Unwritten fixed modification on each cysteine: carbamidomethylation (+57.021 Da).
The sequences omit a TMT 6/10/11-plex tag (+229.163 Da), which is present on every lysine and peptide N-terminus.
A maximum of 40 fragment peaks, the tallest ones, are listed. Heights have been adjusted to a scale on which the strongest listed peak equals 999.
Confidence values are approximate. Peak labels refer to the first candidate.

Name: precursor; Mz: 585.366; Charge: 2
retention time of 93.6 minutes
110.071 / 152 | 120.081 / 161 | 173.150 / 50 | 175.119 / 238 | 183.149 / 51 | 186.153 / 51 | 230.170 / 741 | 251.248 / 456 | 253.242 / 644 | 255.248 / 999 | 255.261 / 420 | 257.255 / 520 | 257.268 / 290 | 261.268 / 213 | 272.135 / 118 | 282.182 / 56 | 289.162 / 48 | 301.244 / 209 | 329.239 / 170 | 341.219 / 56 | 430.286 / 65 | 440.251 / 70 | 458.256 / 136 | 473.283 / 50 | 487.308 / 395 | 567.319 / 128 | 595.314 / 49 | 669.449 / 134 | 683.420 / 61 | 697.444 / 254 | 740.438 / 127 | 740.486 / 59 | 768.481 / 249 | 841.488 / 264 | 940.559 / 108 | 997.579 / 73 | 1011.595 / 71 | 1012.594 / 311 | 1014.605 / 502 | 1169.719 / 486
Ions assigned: 175.119 = y1+ | 230.170 = intact tag | 272.135 = y2-NH3+ | 282.182 = int. PLA | 289.162 = y2+ | 301.244 = a1+ | 329.239 = b1+ | 430.286 = b2+ | 473.283 = y4+ | 487.308 = b3+ | 669.449 = a5+ | 683.420 = y6+ | 697.444 = b5+ | 740.438 = y7+ | 740.486 = a6+ | 768.481 = b6+ | 841.488 = y8+ | 1169.719 = precursor+
Best match: VTGPLALNR (prob. 0.99)
Modified residues: only the fixed ones | Molecular formula: C49[13C]4H93N14[15N]O14 | Intensity explained: 40% | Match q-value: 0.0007 | Protein match: Large ribosomal subunit protein eL6 (A0A3Q2EC37) | Order taken from the database: P4-L5

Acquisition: This one is from Cyprinodon variegatus. Sample conditions: run type: fraction series; material: liver; sex: male; TMT mix: 5 ethinyl estradiol 100 ng/L pools and 5 solvent control (DMSO) pools; time: 7 days exposure. Digestion: trypsin. Instrument used: LTQ Orbitrap Elite.